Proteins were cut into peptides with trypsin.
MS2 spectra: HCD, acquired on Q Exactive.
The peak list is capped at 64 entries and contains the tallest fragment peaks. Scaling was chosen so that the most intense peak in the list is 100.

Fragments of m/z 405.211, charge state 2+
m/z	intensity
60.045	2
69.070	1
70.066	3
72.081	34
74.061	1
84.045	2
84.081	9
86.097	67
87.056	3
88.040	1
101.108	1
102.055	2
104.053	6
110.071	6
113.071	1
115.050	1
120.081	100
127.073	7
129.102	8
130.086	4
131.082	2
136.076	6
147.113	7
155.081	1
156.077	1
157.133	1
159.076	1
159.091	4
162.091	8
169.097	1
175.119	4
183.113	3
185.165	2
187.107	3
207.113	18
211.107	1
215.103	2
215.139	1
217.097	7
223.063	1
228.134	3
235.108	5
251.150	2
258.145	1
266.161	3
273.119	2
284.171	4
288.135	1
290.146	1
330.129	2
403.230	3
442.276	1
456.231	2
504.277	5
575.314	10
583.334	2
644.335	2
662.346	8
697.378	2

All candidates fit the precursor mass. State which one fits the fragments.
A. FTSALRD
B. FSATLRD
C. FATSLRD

Option B, FSATLRD.

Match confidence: 0.99
Ions assigned:
- 120.081: F immonium
- 86.097: L/I immonium
- 207.113: a2
- 575.314: y5
- 662.346: y6
- 217.097: b2-H2O
- 235.108: b2
- 504.277: y4
- 403.230: y3
- 273.119: y2-NH3
- 131.082: int(SA-CO)
- 60.045: S immonium
- 644.335: y6-H2O
- 215.139: int(TL)
- 159.076: int(SA)
- 74.061: T immonium
- 290.146: y2
- 442.276: int(ATLR)
- 88.040: D immonium
- 288.135: b3-H2O